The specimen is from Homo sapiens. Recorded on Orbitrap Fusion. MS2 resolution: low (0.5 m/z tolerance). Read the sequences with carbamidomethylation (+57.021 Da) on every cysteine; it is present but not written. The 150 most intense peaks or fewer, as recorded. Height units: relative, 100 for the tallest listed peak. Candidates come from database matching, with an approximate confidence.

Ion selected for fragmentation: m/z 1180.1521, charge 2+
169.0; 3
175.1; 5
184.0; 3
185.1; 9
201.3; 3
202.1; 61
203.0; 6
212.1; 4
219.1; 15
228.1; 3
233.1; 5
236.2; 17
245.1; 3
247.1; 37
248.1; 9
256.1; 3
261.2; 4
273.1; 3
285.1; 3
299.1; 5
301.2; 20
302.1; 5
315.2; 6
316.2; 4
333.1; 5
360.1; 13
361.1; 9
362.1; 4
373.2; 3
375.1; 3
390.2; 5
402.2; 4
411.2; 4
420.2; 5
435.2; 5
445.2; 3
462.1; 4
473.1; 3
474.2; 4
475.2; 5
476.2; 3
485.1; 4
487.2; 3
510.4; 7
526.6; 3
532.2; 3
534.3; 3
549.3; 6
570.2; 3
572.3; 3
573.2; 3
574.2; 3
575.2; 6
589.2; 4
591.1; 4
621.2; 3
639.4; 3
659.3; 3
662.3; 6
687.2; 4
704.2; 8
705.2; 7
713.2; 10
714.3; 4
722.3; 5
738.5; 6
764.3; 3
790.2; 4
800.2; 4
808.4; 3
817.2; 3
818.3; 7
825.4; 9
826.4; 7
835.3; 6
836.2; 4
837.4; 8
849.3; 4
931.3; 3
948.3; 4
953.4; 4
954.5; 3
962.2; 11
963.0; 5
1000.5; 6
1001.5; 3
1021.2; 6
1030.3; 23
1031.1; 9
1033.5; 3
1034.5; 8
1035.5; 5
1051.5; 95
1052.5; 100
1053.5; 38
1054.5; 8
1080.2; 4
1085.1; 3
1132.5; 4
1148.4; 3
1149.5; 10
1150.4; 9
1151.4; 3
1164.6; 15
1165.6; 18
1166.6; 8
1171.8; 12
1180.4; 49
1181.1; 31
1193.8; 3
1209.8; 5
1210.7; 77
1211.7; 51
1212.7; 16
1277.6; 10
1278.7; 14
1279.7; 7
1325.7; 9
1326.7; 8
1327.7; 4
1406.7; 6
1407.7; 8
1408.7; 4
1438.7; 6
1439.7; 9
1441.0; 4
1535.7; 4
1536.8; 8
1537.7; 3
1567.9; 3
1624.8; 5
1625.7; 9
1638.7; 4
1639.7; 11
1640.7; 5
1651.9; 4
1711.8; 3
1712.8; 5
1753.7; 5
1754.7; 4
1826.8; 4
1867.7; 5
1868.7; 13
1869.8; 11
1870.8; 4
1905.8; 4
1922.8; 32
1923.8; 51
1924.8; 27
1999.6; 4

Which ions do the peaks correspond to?
  411.2 y3
  510.4 y4
  639.4 y5
  738.5 y6
  837.4 y7
  1000.5 y8
  1210.7 y10
  1325.7 y11
  1438.7 y12
  1567.9 y13
  1624.8 y14
  1922.8 y17
  962.2 y17 2+
  1030.3 y18 2+
  202.1 b2
  301.2 b3
  534.3 b5
  1034.5 b10
  1149.5 b11
  1193.8 y10-NH3
  184.0 b2-H2O
  420.2 b4-NH3
  1132.5 b11-NH3
  273.1 a3
  185.1 y1 or b2-NH3
  1001.5 y8 isotope
  1035.5 b10 isotope
  1150.4 b11 isotope
  1211.7 y10 isotope
  1326.7 y11 isotope

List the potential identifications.
SNVK(+8.01)PNSGELDPLYVVEVLLR(+10.01)
Match confidence: 99%

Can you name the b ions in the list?
b2, b3, b5, b10 and b11.